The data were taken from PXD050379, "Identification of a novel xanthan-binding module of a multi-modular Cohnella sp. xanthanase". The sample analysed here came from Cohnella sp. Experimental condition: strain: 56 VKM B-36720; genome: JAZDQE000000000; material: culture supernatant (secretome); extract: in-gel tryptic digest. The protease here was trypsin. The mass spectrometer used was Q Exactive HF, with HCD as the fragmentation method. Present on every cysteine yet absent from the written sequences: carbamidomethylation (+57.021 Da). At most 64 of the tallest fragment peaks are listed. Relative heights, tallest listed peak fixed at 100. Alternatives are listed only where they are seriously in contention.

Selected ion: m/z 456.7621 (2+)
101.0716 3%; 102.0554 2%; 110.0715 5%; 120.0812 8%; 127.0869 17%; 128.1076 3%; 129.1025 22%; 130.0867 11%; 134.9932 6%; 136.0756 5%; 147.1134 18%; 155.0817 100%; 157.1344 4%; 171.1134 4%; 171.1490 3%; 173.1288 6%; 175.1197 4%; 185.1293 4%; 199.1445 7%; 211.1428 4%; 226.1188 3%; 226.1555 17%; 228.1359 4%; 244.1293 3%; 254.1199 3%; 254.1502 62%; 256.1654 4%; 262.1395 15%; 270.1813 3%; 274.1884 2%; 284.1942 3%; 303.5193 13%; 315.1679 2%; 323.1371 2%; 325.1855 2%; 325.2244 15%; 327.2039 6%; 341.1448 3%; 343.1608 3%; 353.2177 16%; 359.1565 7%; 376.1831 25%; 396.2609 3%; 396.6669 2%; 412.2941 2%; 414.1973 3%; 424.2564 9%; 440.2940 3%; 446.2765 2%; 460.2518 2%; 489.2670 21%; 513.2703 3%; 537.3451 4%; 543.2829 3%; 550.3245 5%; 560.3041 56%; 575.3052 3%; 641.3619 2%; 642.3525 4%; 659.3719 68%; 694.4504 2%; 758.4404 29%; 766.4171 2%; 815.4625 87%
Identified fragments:
147.1134	y1 +K
262.1395	y2 +D
376.1831	y3 +N
489.2670	y4 +L
560.3041	y5 +A
659.3719	y6 +V
758.4404	y7 +V
815.4625	y8 +G
155.0817	b2 +PG
254.1502	b3 +V
353.2177	b4 +V
424.2564	b5 +A
537.3451	b6 +L
766.4171	b8 +ND
129.1025	y1-H2O
130.0867	y1-NH3
244.1293	y2-H2O
359.1565	y3-NH3
543.2829	y5-NH3
641.3619	y6-H2O
642.3525	y6-NH3
127.0869	a2
226.1555	a3
325.2244	a4
396.2609	a5
157.1344	internal AL-CO
171.1134	internal VA
171.1490	internal VV-CO
185.1293	internal AL
199.1445	internal VV
228.1359	internal LN
256.1654	internal GVV
270.1813	internal VVA
327.2039	internal GVVA
343.1608	internal LND
414.1973	internal ALND
Top hit: PGVVALNDK [firm]
Modifications: none; Molecular formula: C40H69N11O13; Calculated monoisotopic mass: 911.5076 Da; Cleavages seen: 8 of 8; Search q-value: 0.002; Measured neutral mass: 911.510 Da; Residues the ladder does not order: none